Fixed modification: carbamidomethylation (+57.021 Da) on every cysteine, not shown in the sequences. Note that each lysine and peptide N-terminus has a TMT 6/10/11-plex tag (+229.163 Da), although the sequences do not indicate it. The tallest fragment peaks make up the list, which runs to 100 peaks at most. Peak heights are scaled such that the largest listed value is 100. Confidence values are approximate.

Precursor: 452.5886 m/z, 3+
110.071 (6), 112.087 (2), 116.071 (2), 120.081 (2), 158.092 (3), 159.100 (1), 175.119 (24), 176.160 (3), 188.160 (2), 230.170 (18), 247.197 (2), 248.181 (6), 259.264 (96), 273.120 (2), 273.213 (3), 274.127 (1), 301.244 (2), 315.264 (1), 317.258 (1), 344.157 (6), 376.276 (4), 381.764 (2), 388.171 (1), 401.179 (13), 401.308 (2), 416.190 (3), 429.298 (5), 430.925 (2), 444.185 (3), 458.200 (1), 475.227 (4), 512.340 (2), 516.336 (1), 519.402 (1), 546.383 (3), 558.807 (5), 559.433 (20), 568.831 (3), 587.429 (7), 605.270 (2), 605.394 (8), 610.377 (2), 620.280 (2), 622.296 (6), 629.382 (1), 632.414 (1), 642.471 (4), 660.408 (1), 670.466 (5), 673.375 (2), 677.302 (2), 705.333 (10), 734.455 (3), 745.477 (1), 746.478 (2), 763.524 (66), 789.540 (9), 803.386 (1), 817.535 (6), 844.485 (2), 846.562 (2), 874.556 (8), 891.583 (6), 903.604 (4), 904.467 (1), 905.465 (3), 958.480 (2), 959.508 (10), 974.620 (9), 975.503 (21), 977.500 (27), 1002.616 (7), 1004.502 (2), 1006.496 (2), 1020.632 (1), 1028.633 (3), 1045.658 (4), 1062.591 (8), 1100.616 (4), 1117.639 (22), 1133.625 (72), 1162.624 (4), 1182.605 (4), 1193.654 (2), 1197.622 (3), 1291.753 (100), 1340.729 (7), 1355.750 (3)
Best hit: KM(+15.99)FGQDR, 90%
Modifications: oxidation on M2 | Molecular formula: C53[13C]8H100N14[15N]2O16S | Monoisotopic mass: 1354.7433 Da | Precursor error: +0.5 ppm | Bonds covered: 4 of 6 | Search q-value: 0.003 | Protein's organism: Bacillus subtilis | Measured neutral mass: 1354.744 Da
Annotated peaks: Imm-R-NH3 (112.087), Imm-F (120.081), y1-NH3 (158.092), y1 (175.119), tag ion (230.170), y2-NH3 (273.120), y3-NH3 (401.179), y4-NH3 (458.200), y4 (475.227), a1 (559.433), b1 (587.429), y5-NH3 (605.270), y5 (622.296), b2-CH4SO (670.466), y6-CH4SO (705.333), b3-CH4SO (817.535), b4-CH4SO (874.556), b5-CH4SO (1002.616), b6-CH4SO (1117.639), precursor (1355.750)

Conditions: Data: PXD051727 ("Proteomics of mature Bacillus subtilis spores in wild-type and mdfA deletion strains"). Sample: Bacillus subtilis PY79. Sample conditions: strain: PY79; material: mature spores; extract: high pH reversed-phase peptide fraction; fraction: 5. Protein cleavage by trypsin. Instrument | Orbitrap Fusion.